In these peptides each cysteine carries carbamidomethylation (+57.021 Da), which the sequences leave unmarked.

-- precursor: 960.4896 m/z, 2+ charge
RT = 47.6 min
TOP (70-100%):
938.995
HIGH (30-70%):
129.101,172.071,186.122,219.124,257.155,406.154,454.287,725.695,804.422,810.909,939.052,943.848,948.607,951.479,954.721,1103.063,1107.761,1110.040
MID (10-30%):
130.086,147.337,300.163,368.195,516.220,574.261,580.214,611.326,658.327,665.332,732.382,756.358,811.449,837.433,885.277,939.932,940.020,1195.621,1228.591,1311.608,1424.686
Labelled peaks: y11 1311.608 | y12 +I 1424.686 | y14++ +PV 810.909 | b3 +AGK(+43.01) 300.163 | y1-H2O 129.101 | y1-NH3 130.086 | b14-H2O++ 756.358 | parent-H2O++ 951.479
Candidate peptides: {"AGK(+43.01)PVICATQMLESMIK": "15%", "(+43.01)-AGKPVICATQMLESMIK": "10%"}
Positional isomers that this scan does not fully resolve.

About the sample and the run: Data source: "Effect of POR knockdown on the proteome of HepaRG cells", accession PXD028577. The analysed material came from Homo sapiens. Recorded for this sample: strain: HepaRG; material: differentiated HepaRG cells. Proteins were cut into peptides with trypsin. The data come from 6550 iFunnel Q-TOF LC/MS.